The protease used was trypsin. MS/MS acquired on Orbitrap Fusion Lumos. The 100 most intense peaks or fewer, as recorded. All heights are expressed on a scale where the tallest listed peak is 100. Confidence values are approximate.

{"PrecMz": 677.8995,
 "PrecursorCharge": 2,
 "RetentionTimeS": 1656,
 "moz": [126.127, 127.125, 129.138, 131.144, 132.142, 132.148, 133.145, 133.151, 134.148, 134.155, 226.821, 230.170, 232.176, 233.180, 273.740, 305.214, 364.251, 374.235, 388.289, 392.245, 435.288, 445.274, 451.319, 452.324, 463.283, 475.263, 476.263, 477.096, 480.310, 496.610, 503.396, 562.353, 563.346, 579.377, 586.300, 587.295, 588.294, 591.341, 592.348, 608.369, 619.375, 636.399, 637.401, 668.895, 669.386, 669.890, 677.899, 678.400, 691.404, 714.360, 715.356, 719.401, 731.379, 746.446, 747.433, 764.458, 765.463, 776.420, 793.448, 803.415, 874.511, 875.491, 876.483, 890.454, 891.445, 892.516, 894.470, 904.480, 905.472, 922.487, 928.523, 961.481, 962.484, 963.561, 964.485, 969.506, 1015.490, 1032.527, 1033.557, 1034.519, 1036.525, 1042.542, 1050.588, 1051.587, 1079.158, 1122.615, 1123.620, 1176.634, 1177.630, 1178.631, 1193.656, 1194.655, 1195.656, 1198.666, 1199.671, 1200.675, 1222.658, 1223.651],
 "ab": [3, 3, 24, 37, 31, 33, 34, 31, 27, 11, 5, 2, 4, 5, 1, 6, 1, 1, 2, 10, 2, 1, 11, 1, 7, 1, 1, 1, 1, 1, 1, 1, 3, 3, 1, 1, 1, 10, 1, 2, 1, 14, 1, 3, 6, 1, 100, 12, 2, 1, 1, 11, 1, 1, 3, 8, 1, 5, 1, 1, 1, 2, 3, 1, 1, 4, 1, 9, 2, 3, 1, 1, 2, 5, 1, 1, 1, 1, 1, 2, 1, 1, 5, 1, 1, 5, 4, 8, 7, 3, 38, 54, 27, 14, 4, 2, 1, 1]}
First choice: (tmtpro)-SAQQGQK(tmtpro) [secure, 99%]
PTMs: a TMTpro tag on the N-terminus and a TMTpro tag on K7 | Precursor error: -1.3 ppm | Backbone bonds with an ion: 6 of 6 | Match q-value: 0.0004 | Neutral mass: 1353.784 Da | Stretches of unproven order: none
Peak annotations: 126.127 is tag reporter, 127.125 is tag reporter, 129.138 is tag reporter, 131.144 is tag reporter, 132.142 is tag reporter, 132.148 is tag reporter, 133.145 is tag reporter, 133.151 is tag reporter, 134.148 is tag reporter, 134.155 is tag reporter, 305.214 is intact tag, 364.251 is a1, 392.245 is b1, 435.288 is a2, 445.274 is b2-H2O, 451.319 is y1, 452.324 is y1 13C, 463.283 is b2, 562.353 is y2-NH3, 563.346 is a3, 579.377 is y2, 591.341 is b3, 592.348 is b3 13C, 619.375 is y3-NH3, 636.399 is y3, 637.401 is y3 13C, 668.895 is p-H2O 2+, 669.386 is p-NH3 2+, 669.890 is p-NH3 2+ 13C, 677.899 is p 2+, 678.400 is p 2+ 13C, 691.404 is a4, 719.401 is b4, 746.446 is y4-H2O, 747.433 is y4-NH3, 764.458 is y4, 765.463 is y4 13C, 776.420 is b5, 875.491 is y5-NH3, 876.483 is a6, 892.516 is y5, 904.480 is b6, 963.561 is y6